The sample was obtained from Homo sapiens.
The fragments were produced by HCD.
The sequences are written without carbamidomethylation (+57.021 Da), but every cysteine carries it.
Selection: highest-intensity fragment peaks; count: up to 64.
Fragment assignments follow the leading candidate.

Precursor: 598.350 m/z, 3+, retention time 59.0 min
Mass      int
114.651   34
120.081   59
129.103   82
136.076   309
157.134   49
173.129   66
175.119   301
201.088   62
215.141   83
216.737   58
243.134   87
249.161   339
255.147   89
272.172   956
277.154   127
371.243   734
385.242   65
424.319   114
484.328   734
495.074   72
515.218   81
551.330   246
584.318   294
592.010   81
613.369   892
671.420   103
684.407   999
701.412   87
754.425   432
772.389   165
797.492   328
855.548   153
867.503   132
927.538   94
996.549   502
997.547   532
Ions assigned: {"684.407": "y6", "272.172": "y2", "613.369": "y5", "484.328": "y4", "371.243": "y3", "997.547": "b9 M+1", "996.549": "b9", "754.425": "b7", "797.492": "y7", "175.119": "y1", "584.318": "b5", "867.503": "b8", "255.147": "y2-17", "243.134": "int. LE", "215.141": "int. LE-28", "201.088": "int. AE"}
Rank 1: RIAQDLGLELAELVPR (0.99)
Mods: none; Elemental formula: C79H137N23O24; Bonds covered: 10 of 15